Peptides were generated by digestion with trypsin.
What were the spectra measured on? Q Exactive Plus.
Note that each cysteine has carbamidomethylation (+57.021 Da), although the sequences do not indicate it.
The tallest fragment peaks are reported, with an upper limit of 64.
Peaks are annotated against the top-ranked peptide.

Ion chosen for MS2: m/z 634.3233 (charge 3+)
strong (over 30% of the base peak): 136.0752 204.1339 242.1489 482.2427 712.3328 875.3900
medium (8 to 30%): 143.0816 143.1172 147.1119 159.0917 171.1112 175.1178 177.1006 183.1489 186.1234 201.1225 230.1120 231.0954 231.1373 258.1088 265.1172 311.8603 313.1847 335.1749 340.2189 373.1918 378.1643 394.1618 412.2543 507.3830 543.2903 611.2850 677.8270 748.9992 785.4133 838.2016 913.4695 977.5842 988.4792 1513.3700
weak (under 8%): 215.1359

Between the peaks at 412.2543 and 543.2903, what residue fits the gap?
Gap of 131.0360 observed, consistent with residue mass 131.0405 for methionine (M).

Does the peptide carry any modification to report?
No, there is none to report.

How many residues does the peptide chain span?
It has 16 residues.

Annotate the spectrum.
m/z 147.11: y1
m/z 204.13: y2
m/z 335.17: y3
m/z 482.24: y4
m/z 611.29: y5
m/z 712.33: y6
m/z 875.39: y7
m/z 988.48: y8
m/z 171.11: b2
m/z 412.25: b4
m/z 543.29: b5
m/z 913.47: b8
m/z 186.12: y2-H2O
m/z 143.12: a2
m/z 230.11: QE-CO internal
m/z 231.10: TE internal
m/z 242.15: IQ internal
m/z 258.11: QE internal
m/z 265.12: YT internal
m/z 313.18: AIQ internal
m/z 373.19: IQM internal
m/z 378.16: TEF internal
m/z 394.16: YTE internal
m/z 136.08: imm. Y

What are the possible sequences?
VAIQMLQELYTEFMGK
ID confidence: 99%
Alternatives: none found

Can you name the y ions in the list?
y1, y2, y3, y4, y5, y6, y7 and y8.

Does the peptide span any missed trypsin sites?
None.